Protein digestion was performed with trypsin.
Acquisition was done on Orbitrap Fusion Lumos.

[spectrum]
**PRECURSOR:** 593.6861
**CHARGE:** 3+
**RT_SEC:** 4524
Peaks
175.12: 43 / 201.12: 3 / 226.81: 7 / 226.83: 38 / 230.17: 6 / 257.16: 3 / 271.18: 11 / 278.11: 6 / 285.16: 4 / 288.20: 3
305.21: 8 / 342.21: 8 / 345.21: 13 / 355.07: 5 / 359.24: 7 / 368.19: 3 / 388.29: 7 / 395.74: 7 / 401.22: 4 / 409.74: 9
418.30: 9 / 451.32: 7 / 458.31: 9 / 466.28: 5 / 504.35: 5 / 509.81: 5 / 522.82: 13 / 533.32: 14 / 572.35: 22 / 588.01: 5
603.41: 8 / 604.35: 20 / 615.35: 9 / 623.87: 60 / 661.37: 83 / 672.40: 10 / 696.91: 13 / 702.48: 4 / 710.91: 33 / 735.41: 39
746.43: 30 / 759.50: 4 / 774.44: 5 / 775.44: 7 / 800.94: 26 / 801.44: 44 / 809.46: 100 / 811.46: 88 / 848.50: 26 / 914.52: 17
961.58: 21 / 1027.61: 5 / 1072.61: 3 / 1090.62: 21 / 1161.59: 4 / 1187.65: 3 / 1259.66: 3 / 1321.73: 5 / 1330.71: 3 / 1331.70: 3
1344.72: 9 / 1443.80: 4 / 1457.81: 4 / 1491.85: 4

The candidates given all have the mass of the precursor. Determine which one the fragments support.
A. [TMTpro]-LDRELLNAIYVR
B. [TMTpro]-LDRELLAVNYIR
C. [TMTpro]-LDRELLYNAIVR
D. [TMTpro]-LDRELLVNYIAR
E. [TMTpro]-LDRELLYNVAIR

E, [TMTpro]-LDRELLYNVAIR. Matching the b and y ions to the spectrum gives 13 for A, 15 for B, 17 for C, 15 for D and 22 for E.

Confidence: 0.99
Marked peaks: 175.12: y1, 271.18: y2-NH3, 278.11: internal YN, 285.16: internal NVA, 288.20: y2, 305.21: tag ion, 342.21: y3-NH3, 345.21: b3^2, 359.24: y3, 401.22: b4-NH3^2, 409.74: b4^2, 418.30: b1, 458.31: y4, 466.28: b5^2, 522.82: b6^2, 533.32: b2, 572.35: y5, 588.01: prec-NH3^3, 604.35: b7^2, 615.35: y10-NH3^2, 623.87: y10^2, 661.37: b8^2, 672.40: b3-NH3, 710.91: b9^2, 735.41: y6, 746.43: b10^2, 801.44: b4-NH3, 848.50: y7, 914.52: b5-NH3, 961.58: y8, 1027.61: b6-NH3, 1072.61: y9-H2O, 1090.62: y9, 1321.73: b8, 1344.72: y11-NH3, 1491.85: b10